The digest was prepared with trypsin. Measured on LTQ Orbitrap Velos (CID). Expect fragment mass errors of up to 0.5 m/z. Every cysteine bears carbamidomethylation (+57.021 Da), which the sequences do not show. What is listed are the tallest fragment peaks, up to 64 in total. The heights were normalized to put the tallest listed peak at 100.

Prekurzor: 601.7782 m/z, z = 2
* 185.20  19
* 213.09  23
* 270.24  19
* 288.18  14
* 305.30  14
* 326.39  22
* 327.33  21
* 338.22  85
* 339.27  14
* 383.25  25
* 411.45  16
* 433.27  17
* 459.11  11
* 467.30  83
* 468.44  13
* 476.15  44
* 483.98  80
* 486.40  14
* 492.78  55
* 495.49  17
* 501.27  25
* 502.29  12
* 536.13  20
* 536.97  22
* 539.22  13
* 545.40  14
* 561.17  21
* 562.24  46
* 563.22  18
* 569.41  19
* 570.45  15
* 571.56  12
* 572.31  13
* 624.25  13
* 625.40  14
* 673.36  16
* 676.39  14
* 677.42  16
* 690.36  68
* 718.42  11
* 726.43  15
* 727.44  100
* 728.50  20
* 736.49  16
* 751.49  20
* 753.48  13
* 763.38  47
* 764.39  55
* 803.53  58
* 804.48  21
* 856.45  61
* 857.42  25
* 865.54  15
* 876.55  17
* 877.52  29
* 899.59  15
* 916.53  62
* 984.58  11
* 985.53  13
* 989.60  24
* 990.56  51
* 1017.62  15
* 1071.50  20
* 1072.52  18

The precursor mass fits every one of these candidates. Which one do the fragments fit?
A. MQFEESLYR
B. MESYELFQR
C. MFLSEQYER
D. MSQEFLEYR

Option D, MSQEFLEYR. Matched fragment ions of the b and y series: 4 for A, 4 for B, 5 for C and 11 for D.

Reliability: 99%
Peak annotations:
727.44 y5
338.22 y2
467.30 y3
856.45 y6
492.78 y7++
476.15 b4
857.42 y6 M+1
1071.50 y8
728.50 y5 M+1
736.49 b6
865.54 b7
468.44 y3 M+1
984.58 y7
459.11 b4-NH3
718.42 b6-H2O